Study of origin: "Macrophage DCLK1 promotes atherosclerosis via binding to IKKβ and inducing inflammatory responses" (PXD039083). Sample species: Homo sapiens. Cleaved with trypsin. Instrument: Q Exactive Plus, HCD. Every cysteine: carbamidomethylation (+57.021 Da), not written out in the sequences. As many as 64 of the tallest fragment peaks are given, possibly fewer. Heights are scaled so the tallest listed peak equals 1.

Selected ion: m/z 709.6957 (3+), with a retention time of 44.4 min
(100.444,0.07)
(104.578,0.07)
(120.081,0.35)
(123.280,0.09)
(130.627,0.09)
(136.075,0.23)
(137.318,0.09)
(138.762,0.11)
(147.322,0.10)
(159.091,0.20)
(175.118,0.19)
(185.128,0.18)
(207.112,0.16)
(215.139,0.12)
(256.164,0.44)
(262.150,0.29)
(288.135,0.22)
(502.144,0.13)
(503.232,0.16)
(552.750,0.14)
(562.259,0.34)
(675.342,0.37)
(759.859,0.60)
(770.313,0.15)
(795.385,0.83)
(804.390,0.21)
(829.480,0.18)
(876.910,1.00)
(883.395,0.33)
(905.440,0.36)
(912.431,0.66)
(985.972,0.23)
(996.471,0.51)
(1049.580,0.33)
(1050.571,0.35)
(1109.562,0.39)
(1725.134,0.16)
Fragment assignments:
mz,ion
175.118,y_1
262.150,y_2
562.259,y_5
675.342,y_6
804.390,y_7
905.440,y_8
883.395,b_8
996.471,b_9
1109.562,b_10
Shortlist:
1. [Acetyl]-ASNPERGEILLTELQGDSR: 0.99
Mods: acetylation on the N-terminus
Formula: C88H147N27O34
Precursor error: +2.3 ppm
Intensity explained: 29%
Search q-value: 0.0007
From protein: Serine/threonine-protein kinase N2 (PKN2, Q16513)
Taxon: Homo sapiens
Order not shown by the fragments: A1-E8, Q15-D17